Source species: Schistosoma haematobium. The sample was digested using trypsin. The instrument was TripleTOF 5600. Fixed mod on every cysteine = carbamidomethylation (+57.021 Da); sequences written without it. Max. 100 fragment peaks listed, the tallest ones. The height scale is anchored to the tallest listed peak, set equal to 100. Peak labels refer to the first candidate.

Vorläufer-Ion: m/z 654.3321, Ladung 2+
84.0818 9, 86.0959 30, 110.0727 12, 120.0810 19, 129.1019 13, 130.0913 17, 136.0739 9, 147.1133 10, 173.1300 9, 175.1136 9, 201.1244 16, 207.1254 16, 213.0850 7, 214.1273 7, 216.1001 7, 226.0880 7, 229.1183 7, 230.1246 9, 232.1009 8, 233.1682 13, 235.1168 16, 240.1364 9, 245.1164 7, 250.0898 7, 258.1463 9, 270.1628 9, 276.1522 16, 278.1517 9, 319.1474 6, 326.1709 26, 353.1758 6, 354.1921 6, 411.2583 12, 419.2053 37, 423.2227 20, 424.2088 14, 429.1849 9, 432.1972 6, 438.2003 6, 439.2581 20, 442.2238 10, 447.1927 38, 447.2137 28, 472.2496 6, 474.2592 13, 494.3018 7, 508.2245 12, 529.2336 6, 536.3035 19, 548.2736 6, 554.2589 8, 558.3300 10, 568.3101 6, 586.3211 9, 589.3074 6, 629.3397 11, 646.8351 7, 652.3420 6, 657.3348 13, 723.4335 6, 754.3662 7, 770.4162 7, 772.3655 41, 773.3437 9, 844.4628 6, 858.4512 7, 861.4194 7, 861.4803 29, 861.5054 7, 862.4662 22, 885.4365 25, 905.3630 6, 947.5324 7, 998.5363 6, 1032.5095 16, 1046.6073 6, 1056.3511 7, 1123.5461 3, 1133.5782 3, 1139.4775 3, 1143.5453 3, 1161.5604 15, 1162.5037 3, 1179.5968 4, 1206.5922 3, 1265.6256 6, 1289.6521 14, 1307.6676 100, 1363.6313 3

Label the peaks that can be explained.
1307.6676 prec, 772.3655 b7, 447.1927 b4, 419.2053 a4, 86.0959 L/I immonium, 861.4803 y7, 326.1709 y5++, 885.4365 b8, 423.2227 y3, 120.0810 F immonium, 536.3035 y4, 1032.5095 b9, 276.1522 y2, 1161.5604 b10, 129.1019 y1-H2O, 657.3348 b6, 110.0727 H immonium, 629.3397 a6, 147.1133 y1, 258.1463 y2-H2O, 429.1849 b4-H2O, 586.3211 internal-PLDLF, 84.0818 K-NH3 immonium, 213.0850 b2, 754.3662 b7-H2O, 998.5363 y8, 1179.5968 y10-NH3, 1143.5453 b10-H2O

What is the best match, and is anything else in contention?
[Gln->pyro-Glu]-QTPHPLDLFEK
Estimated confidence: near certain, 99%

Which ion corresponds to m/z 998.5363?
The identity of the m/z 998.5363 peak is y8: the last 8 residues (HPLDLFEK), charge 1+.